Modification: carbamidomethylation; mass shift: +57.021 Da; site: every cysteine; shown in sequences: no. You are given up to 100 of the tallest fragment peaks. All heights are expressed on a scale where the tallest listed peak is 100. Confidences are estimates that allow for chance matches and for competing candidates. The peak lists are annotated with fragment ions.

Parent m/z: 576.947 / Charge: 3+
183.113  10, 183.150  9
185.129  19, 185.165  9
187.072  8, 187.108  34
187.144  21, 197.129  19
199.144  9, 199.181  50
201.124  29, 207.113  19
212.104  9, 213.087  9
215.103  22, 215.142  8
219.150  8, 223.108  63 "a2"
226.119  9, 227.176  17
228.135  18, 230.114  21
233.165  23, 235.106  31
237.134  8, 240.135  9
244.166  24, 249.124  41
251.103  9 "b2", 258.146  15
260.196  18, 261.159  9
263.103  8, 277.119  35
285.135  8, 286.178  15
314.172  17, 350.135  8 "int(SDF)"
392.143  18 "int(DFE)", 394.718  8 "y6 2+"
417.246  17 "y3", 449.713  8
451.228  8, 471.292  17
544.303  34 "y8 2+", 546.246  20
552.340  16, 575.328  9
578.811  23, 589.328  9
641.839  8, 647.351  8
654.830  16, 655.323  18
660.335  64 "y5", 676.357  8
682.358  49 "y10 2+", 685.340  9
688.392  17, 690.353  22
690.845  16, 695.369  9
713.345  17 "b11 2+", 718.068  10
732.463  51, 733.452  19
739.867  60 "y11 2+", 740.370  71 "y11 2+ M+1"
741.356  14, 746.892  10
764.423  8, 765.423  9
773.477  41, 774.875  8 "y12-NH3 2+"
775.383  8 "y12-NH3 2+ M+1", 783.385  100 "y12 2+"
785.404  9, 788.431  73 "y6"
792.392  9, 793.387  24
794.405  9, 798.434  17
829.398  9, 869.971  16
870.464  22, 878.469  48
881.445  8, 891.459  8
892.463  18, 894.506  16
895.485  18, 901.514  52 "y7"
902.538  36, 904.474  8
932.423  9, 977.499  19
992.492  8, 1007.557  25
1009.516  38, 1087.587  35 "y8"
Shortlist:
1. YSDFEWLKNELER: secure
Mods: none | Calculated monoisotopic mass: 1727.8155 Da | Share of listed intensity explained: 33%

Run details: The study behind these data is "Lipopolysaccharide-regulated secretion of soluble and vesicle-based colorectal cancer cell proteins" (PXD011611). This one is from Homo sapiens. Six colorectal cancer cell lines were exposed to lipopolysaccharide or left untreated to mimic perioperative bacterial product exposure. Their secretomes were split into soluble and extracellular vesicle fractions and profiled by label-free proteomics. The sample: health: colorectal cancer. Protein digestion was performed with trypsin. For these measurements the instrument was Q Exactive and fragmentation was done by HCD.